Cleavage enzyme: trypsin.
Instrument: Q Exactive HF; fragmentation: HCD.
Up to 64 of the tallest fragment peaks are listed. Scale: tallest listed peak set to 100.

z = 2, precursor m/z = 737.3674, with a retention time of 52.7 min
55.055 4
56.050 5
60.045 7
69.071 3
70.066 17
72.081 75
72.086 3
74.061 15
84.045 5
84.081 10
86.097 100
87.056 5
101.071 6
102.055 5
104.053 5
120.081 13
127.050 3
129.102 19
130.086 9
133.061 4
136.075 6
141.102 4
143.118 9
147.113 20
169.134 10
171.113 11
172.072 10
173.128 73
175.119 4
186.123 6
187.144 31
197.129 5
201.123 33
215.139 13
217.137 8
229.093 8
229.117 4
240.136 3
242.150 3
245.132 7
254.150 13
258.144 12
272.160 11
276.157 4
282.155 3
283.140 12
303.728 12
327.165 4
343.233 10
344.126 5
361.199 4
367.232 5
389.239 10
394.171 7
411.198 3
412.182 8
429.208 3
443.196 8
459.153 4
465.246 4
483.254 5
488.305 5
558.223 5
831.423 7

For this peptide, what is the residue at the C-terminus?
It is lysine (K).

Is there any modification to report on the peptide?
No.

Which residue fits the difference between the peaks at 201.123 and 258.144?
The step is 57.021; glycine (G) has residue mass 57.021 and matches it.

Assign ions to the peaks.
{"imm(L/I)": 86.097, "imm(V)": 72.081, "a2+": 173.128, "b2+": 201.123, "y1+": 147.113, "y1-H2O+": 129.102, "imm(P)": 70.066, "b3+": 258.144, "internal LG": 171.113, "internal GN": 172.072, "imm(K-NH3)": 84.081, "y3+": 389.239, "internal LG-CO": 143.118, "y1-NH3+": 130.086, "b5-NH3+": 412.182, "internal VDPM": 443.196, "internal GNG": 229.093, "y7+": 831.423, "a1+": 60.045, "imm(N)": 87.056, "imm(E-H2O)": 84.045, "imm(M)": 104.053, "imm(E)": 102.055, "y4+": 488.305, "internal DPM": 344.126, "y2+": 276.157, "internal DPMD": 459.153, "b5-H2O+": 411.198, "b5+": 429.208, "b3-H2O+": 240.136}

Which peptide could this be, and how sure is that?
SLGNGVDPMDVIEK [confident, 99%]

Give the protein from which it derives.
Valine--tRNA ligase (valS, A0A3F3GZL7), residues 539 to 552.